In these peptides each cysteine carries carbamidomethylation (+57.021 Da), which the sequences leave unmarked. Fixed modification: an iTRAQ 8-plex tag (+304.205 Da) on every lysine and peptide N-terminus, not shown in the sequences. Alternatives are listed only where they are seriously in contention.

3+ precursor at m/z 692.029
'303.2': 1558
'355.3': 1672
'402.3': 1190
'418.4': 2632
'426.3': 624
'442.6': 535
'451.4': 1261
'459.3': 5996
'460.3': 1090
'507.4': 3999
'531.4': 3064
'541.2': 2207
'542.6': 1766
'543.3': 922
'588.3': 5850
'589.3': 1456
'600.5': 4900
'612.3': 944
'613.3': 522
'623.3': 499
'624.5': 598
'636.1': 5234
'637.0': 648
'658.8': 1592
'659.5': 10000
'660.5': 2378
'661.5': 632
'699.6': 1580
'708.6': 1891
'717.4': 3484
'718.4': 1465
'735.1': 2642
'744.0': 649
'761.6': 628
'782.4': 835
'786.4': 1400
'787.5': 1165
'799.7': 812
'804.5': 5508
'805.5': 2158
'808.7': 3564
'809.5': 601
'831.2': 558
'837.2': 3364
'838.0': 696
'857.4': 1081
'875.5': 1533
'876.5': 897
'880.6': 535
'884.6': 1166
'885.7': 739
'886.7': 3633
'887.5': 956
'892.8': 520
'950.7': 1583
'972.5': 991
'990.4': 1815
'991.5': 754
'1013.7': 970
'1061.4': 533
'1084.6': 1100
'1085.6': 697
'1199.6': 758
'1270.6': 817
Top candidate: LLGAPQEADASEEGVQR
Match probability: 0.99
Molecular formula: C80[13C]7H144N25[15N]O32 | Matched intensity: 82% | Cleavages seen: 13 of 16 | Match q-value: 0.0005 | From protein: Cystatin-C (Cst3, P14841) | Location: 29-45 | Precursor neutral mass: 2073.065 Da | Order not fixed by the main ion series: L2-A4, P5-Q6
Ions assigned:
'303.2': 1558 = y2
'355.3': 1672 = ?
'402.3': 1190 = y3
'418.4': 2632 = b1
'426.3': 624 = ?
'442.6': 535 = ?
'451.4': 1261 = ?
'459.3': 5996 = y4
'460.3': 1090 = y4 iso1
'507.4': 3999 = b7(2+)
'531.4': 3064 = b2 or y10(2+)
'541.2': 2207 = ?
'542.6': 1766 = ?
'543.3': 922 = b8(2+)
'588.3': 5850 = y5
'589.3': 1456 = y5 iso1
'600.5': 4900 = b9(2+)
'612.3': 944 = ?
'613.3': 522 = ?
'623.3': 499 = ?
'624.5': 598 = ?
'636.1': 5234 = b10(2+)
'637.0': 648 = ?
'658.8': 1592 = ?
'659.5': 10000 = b4
'660.5': 2378 = b4 iso1
'661.5': 632 = ?
'699.6': 1580 = y13-18(2+)
'708.6': 1891 = y13(2+)
'717.4': 3484 = y6
'718.4': 1465 = y6 iso1
'735.1': 2642 = b12-18(2+) or y14-18(2+)
'744.0': 649 = ?
'761.6': 628 = ?
'782.4': 835 = ?
'786.4': 1400 = y7-18
'787.5': 1165 = ?
'799.7': 812 = b13-18(2+)
'804.5': 5508 = y7
'805.5': 2158 = y7 iso1
'808.7': 3564 = b13(2+)
'809.5': 601 = ?
'831.2': 558 = ?
'837.2': 3364 = b14(2+)
'838.0': 696 = ?
'857.4': 1081 = y8-18
'875.5': 1533 = y8
'876.5': 897 = y8 iso1
'880.6': 535 = ?
'884.6': 1166 = b6
'885.7': 739 = b6 iso1
'886.7': 3633 = b15(2+)
'887.5': 956 = ?
'892.8': 520 = ?
'950.7': 1583 = b16(2+)
'972.5': 991 = y9-18
'990.4': 1815 = y9
'991.5': 754 = y9 iso1
'1013.7': 970 = b7
'1061.4': 533 = y10
'1084.6': 1100 = b8
'1085.6': 697 = b8 iso1
'1199.6': 758 = b9
'1270.6': 817 = b10

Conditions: Taxonomy: Rattus rattus. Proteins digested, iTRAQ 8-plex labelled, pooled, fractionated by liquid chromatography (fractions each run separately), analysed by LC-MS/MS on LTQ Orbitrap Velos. Sample conditions: material: INS-1E insulinoma cells; strain: INS-1E. The digesting enzyme was trypsin. The peptide ions were fragmented by CID; the mass spectrometer was LTQ Orbitrap Velos. Low-resolution MS/MS; allow 0.5 m/z on fragment masses.